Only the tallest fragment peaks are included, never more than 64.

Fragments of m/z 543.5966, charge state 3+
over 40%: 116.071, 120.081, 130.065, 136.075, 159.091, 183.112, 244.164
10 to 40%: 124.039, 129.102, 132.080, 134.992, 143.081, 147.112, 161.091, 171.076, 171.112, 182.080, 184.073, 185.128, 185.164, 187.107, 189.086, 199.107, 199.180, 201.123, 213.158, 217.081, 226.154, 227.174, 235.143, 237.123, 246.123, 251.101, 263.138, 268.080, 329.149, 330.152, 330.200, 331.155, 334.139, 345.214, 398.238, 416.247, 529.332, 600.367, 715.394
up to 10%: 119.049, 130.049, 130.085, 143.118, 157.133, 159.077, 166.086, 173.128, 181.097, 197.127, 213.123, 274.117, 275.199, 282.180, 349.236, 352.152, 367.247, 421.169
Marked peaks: y1-H2O = 129.102; y1-NH3 = 130.085; Imm-Y = 136.075; y1 = 147.112; Imm-W = 159.091; a2 = 161.091; b2-H2O = 171.076; b2 = 189.086; y2-H2O = 226.154; y2 = 244.164; b3-H2O = 334.139; y3 = 345.214; b3 = 352.152; y4-H2O = 398.238; y4 = 416.247; b4-H2O = 421.169; y5 = 529.332; y6 = 600.367; y7 = 715.394
Possible sequences:
  STYSWTSTDALATPK - secure
PTMs: none
Calculated mass: 1627.7730 Da
Mass error: -3.1 ppm
Share of listed intensity explained: 36%
Cleavages seen: 9 of 14
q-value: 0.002
Measured neutral mass: 1627.768 Da
Peptide ends: one end was not made by the enzyme
Stretches of unproven order: S1-T2, S4-T8

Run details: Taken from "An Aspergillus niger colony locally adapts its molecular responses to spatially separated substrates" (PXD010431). This one is from Aspergillus niger. Proteins were digested with trypsin. Source instrument: Q Exactive.